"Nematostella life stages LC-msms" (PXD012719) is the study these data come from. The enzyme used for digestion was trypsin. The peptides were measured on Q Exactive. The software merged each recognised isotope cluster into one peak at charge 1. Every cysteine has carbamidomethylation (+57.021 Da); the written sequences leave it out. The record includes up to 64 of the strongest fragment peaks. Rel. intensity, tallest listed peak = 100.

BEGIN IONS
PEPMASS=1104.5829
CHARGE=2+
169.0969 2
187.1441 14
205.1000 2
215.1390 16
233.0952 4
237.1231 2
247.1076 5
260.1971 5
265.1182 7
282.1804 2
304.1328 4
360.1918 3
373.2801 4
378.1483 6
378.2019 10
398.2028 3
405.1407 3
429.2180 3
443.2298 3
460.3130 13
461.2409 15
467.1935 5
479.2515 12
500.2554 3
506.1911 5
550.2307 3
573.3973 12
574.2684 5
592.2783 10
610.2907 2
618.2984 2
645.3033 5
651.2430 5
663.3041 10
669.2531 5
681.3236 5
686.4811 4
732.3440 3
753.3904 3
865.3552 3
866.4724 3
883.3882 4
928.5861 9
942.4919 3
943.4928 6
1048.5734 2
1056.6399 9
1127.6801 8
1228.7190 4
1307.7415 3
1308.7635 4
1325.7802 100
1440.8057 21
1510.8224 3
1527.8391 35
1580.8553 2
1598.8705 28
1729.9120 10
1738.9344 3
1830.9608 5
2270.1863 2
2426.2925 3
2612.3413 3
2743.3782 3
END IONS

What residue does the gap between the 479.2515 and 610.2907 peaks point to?
Between the peaks lies a gap of 131.0392, matching methionine (M), for which the residue mass is 131.0405.

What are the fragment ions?
260.1971 (y(2) +IK) | 373.2801 (y(3) +L) | 460.3130 (y(4) +S) | 573.3973 (y(5) +L) | 686.4811 (y(6) +I) | 928.5861 (y(8) +NQ) | 1056.6399 (y(9) +Q) | 1127.6801 (y(10) +A) | 1228.7190 (y(11) +T) | 1325.7802 (y(12) +P) | 1440.8057 (y(13) +D) | 1527.8391 (y(14) +S) | 1598.8705 (y(15) +A) | 1729.9120 (y(16) +M) | 1830.9608 (y(17) +T) | 215.1390 (b(2) +TI) | 378.2019 (b(3) +Y) | 479.2515 (b(4) +T) | 610.2907 (b(5) +M) | 681.3236 (b(6) +A) | 883.3882 (b(8) +SD) | 1308.7635 (y(12)-NH3) | 1510.8224 (y(14)-NH3) | 1580.8553 (y(15)-H2O) | 360.1918 (b(3)-H2O) | 461.2409 (b(4)-H2O) | 592.2783 (b(5)-H2O) | 187.1441 (a(2)) | 205.1000 (int. TM-CO) | 233.0952 (int. TM) | 237.1231 (int. YT-CO) | 247.1076 (int. YT-H2O) | 265.1182 (int. YT) | 304.1328 (int. TMA) | 398.2028 (int. PTAQ) | 405.1407 (int. MASD) | 467.1935 (int. YTMA)

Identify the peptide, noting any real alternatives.
TIYTMASDPTAQNQILSLIK [99%]

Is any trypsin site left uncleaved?
Zero missed sites.

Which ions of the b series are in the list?
b2, b3, b4, b5, b6 and b8.

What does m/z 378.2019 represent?
Ion b(3) is the peak at m/z 378.2019: the first 3 residues (TIY), charge 1+.